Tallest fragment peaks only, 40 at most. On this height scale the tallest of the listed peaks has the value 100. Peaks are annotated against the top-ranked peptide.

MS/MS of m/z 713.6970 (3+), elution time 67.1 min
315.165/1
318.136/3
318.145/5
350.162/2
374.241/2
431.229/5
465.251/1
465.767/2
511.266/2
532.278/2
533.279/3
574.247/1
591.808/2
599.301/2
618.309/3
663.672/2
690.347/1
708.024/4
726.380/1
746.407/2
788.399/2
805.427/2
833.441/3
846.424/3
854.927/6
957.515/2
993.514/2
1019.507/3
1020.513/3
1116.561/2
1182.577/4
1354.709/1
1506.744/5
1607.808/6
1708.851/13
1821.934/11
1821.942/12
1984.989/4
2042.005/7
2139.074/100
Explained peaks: 374.241 y(3), 618.309 y(5), 746.407 y(6), 833.441 y(7), 1019.507 y(8), 1182.577 y(9), 1506.744 y(13), 1607.808 y(14), 1708.851 y(15), 854.927 y(15)++, 1821.942 y(16), 1984.989 y(17), 2042.005 y(18), 318.145 b(3), 431.229 b(4), 532.278 b(5), 690.347 b(7), 957.515 b(10), 846.424 y(15)-NH3++, 708.024 precursor-NH3+++, 2139.074 precursor, 1020.513 y(8) M+1
Best match: PGYLTTGPGIYWSKDENLK
Confidence: near certain
Calculated mass: 2138.0684 Da | Precursor mass error: +0.4 ppm | Intensity explained: 82% | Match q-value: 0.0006 | Neutral mass: 2138.069 Da | Peptide ends: one end was not made by the enzyme

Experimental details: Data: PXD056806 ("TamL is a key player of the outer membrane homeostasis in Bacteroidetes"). Source species: Flavobacterium johnsoniae. Sample conditions: medium: CYE medium. Digestion enzyme: trypsin. MS instrument: timsTOF Pro.